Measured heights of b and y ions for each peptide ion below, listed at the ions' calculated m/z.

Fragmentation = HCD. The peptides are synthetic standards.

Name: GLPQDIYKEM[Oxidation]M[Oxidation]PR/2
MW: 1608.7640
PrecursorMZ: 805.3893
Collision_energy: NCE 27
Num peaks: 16
171.113 1 b2
272.172 2 y2
511.251 1 b5
566.242 1 y4
607.781 1 y9^2
624.335 5 b6
671.810 1 y10^2
695.285 5 y5
720.336 100 y11^2
776.879 1 y12^2
787.398 4 b7
823.380 5 y6
986.443 10 y7
1044.536 1 b9
1099.527 3 y8
1214.554 4 y9

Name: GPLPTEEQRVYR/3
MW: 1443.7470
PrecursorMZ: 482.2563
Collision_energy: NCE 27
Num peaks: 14
155.081 16 b2
175.119 1 y1
268.166 4 b3
338.182 1 y2
361.209 2 y5^2
365.218 1 b4
425.730 1 y6^2
437.251 1 y3
490.251 1 y7^2
540.775 4 y8^2
589.302 100 y9^2
645.844 15 y10^2
694.370 1 y11^2
721.410 1 y5

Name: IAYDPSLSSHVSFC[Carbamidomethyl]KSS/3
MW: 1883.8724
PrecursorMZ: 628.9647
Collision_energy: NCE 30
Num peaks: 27
185.128 50 b2
193.082 6 y2
321.177 12 y3
348.192 2 b3
463.219 5 b4
476.221 1 y8^2
481.208 9 y4
619.795 6 y11^2
629.309 22 b12^2
647.304 1 b6
663.311 8 y12^2
702.843 11 b13^2
711.838 100 y13^2
715.308 17 y6
769.351 17 y14^2
814.376 9 y7
850.883 14 y15^2
886.401 15 y16^2
934.452 3 b9
951.435 7 y8
1038.467 6 y9
1071.510 5 b10
1125.499 14 y10
1238.583 4 y11
1325.615 6 y12
1422.668 8 y13
1537.695 2 y14